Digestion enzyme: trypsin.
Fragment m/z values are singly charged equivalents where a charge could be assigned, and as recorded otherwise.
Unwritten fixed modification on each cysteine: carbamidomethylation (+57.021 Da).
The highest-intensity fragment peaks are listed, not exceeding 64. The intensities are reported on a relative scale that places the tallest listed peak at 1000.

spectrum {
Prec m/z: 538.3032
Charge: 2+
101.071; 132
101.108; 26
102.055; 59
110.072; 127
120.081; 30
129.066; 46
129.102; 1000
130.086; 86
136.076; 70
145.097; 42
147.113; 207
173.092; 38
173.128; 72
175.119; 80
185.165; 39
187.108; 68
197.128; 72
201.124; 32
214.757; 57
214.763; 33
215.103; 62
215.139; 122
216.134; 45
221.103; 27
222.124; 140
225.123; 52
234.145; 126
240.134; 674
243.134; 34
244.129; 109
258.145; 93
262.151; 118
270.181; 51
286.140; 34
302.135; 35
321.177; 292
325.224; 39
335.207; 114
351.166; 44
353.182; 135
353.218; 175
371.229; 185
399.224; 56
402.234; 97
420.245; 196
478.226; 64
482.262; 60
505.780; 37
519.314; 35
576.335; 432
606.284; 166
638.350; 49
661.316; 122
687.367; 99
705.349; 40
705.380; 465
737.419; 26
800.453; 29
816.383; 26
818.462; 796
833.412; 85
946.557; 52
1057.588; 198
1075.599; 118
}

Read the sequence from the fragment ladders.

Given a precursor m/z of 538.3032 and a charge of 2+, the neutral mass equals 1074.592 Da.

The y series goes from the C-terminus, and its starting value is water plus a proton (19.018):
y1 147.113: +128.095 = K
y2 234.145: +87.032 = S
y3 321.177: +87.032 = S
y4 420.245: +99.068 = V
y5 519.314: +99.069 = V
y6 576.335: +57.021 = G
y7 705.380: +129.045 = E
y8 818.462: +113.082 = L/I
y9 946.557: +128.095 = K
Gap between the last y ion and the whole peptide (MH+): 129.04 = E

b series, reading in from the N-terminus, initial value a proton (1.007):
b2 258.145: +257.138 = possibly E + K, or R + T (order not shown)
b3 371.229: +113.084 = L/I

Sequence matched: EKLEGVVSSK (theoretical mass 1074.592 Da). Telling L from I takes more than these masses.

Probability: 99%
Fragment annotation: imm. K 101.108, a1 102.055, y1-H2O 129.102, y1-NH3 130.086, y1 147.113, internal-VS 187.108, internal-LE-CO 215.139, y2-H2O 216.134, internal-LE-H2O 225.123, y2 234.145, b2-H2O 240.134, internal-LE 243.134, b2 258.145, internal-EGV 286.140, y3 321.177, b3-H2O 353.218, b3 371.229, internal-LEGV 399.224, y4-H2O 402.234, y4 420.245, b4-H2O 482.262, y5 519.314, y6 576.335, b6-H2O 638.350, y7-H2O 687.367, y7 705.380, b7-H2O 737.419, y8-H2O 800.453, y8 818.462, y9 946.557, precursor 1075.599